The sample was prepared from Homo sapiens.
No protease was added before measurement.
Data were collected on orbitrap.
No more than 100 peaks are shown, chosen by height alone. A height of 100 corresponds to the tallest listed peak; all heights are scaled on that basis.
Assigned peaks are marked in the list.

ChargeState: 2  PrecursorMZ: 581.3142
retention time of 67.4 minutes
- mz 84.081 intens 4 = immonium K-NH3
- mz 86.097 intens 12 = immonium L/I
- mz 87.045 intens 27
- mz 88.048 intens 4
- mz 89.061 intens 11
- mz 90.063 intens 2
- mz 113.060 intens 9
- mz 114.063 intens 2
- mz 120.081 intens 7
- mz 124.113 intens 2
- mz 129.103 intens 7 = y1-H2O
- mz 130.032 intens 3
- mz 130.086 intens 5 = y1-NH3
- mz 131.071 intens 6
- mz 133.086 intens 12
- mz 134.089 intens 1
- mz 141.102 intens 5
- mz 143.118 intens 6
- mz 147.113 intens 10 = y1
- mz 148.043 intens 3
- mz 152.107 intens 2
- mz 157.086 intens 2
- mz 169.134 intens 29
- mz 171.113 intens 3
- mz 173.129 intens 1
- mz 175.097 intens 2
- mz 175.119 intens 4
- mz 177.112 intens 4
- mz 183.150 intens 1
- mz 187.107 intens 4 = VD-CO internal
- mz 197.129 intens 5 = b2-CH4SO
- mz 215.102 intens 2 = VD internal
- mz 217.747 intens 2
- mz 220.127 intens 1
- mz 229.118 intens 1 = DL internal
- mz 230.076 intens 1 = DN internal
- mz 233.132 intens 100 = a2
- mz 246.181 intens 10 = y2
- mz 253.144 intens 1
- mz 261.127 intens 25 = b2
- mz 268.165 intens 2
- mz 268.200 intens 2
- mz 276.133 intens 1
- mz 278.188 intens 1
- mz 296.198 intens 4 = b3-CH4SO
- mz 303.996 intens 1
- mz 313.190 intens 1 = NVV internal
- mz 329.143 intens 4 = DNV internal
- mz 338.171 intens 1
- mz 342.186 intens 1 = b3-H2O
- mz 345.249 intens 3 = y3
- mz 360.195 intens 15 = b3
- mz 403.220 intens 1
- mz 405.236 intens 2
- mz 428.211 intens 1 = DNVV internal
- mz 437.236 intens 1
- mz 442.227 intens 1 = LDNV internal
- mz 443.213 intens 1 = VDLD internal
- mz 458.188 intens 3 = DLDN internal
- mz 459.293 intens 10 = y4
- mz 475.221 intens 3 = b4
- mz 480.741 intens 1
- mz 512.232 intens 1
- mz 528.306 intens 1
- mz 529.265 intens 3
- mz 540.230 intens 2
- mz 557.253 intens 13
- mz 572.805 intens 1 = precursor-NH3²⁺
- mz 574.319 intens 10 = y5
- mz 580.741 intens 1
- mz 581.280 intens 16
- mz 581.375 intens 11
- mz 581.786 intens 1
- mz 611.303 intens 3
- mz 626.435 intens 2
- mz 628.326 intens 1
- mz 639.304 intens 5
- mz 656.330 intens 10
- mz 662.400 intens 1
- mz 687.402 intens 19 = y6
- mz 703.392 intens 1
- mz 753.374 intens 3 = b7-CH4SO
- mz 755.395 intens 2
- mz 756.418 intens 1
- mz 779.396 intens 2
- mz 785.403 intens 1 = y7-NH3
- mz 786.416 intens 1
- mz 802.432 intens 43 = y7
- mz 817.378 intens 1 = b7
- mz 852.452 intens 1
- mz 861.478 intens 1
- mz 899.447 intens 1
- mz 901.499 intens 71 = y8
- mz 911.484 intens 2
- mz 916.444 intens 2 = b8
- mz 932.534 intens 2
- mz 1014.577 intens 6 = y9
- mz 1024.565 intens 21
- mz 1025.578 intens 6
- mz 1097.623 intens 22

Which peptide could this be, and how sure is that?
M(+15.99)IVDLDNVVK, 99%

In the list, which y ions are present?
y1, y2, y3, y4, y5, y6, y7, y8 and y9.

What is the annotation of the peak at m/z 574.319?
That peak, m/z 574.319, is y5: the last 5 residues (DNVVK), charge 1+.

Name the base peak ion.
What appears at m/z 233.132 is a2, namely the first 2 residues (MI), charge 1+, minus CO.

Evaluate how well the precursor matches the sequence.
The calculated value is m/z 581.3128, and the resulting error is +2.4 ppm.